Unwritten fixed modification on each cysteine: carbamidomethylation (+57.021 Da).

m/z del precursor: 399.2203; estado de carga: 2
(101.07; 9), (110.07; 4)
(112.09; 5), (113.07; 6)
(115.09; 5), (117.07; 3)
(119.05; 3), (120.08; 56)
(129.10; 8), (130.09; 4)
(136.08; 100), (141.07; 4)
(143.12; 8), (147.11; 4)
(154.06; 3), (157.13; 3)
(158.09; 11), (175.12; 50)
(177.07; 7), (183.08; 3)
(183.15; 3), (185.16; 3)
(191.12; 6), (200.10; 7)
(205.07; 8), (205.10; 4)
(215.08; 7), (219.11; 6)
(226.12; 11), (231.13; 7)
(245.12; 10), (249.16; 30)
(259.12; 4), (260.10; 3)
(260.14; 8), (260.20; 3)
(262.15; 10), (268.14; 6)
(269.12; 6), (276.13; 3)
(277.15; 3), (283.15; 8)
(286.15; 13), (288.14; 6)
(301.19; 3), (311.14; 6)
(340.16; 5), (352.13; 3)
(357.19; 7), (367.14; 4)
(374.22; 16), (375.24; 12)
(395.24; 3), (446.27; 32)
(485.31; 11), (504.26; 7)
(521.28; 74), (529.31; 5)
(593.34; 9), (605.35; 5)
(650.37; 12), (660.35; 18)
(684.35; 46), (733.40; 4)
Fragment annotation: 175.12 y1; 650.37 y6; 219.11 b2; 276.13 b3; 158.09 y1-NH3; 191.12 a2; 112.09 imm R-NH3; 120.08 imm F
Matches:
1) FAGSLFR	80%
Probably mixed in: M[+15.9949]GFAISR, 2+, precursor 399.20. Ions: 205.07 b2; 262.15 y2; 352.13 b3; 375.24 y3; 446.27 y4; 593.34 y5

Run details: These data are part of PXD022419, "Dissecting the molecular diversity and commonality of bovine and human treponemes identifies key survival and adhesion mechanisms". Sample conditions: material: cell pellet. The peptides come from proteins digested with trypsin. Data were collected on Q Exactive.